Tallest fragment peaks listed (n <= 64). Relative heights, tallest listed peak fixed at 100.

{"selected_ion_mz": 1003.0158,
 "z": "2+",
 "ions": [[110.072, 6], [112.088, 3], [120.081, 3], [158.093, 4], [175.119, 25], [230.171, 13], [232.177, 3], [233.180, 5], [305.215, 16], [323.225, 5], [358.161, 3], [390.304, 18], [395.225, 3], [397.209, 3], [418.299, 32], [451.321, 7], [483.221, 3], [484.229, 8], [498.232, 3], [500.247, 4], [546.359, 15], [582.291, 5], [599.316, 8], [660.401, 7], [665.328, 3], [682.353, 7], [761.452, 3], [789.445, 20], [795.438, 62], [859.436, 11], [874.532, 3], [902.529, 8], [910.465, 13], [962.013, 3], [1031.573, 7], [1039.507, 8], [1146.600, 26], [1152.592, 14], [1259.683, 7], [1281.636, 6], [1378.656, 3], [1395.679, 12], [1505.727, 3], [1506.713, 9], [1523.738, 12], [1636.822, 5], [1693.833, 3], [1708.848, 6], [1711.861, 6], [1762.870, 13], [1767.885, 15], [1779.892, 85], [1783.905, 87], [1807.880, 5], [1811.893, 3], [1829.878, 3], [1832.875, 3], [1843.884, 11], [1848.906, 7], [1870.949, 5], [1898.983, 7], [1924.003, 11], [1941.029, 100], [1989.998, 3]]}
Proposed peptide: [TMTpro]-LQNEIEDLM[Oxidation]VD[Dehydrated]VER
Confidence: 55%
Not ruled out: [TMTpro]-LQNEIEDLM[Oxidation]VDVE[Dehydrated]R (35%)
Assigned peaks for the leading candidate: 795.44: y7-CH4SO; 418.30: b1; 1146.60: b7; 175.12: y1; 789.45: b4; 390.30: a1; 305.22: tag ion; 546.36: b2; 1152.59: y10-CH4SO; 910.47: y8-CH4SO; 1395.68: y12-CH4SO; 1523.74: y13-CH4SO; 859.44: y7; 1039.51: y9-CH4SO; 902.53: b5; 599.32: y5; 682.35: y6-CH4SO; 660.40: b3; 1259.68: b8; 1031.57: b6; 1281.64: y11-CH4SO; 582.29: y5-NH3; 500.25: y4; 158.09: y1-NH3; 761.45: a4; 112.09: immonium R-NH3; 358.16: internal-IED; 874.53: a5; 483.22: y4-NH3

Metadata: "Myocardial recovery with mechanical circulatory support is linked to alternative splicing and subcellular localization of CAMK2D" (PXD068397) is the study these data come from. In terms of species, the sample is from Homo sapiens. The proteins underwent trypsin digestion. Instrument of acquisition: Q Exactive HF-X. Fragment m/z values are singly charged equivalents where a charge could be assigned, and as recorded otherwise.